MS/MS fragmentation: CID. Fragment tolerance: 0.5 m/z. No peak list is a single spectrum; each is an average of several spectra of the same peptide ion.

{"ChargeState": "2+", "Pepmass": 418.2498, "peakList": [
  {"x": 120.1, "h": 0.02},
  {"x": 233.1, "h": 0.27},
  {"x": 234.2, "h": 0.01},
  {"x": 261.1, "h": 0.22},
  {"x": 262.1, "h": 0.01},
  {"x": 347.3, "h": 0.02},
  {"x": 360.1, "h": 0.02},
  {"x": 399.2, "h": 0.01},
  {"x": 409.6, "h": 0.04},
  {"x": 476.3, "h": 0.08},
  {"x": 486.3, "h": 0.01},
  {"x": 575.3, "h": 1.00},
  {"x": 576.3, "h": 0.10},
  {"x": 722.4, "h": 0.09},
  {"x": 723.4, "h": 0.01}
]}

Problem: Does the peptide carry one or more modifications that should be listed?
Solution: The answer is no.

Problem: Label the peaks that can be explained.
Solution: 120.1 -> imm. F | 233.1 -> a2 | 261.1 -> b2 | 347.3 -> y3 | 476.3 -> y4 | 575.3 -> y5 | 576.3 -> b5 | 722.4 -> y6 | 723.4 -> y6 iso1

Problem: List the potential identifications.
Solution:
- LFVESLK (almost certain, 99%)

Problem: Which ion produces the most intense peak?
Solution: m/z 575.3 is labelled y5, which refers to the last 5 residues (VESLK), charge 1+.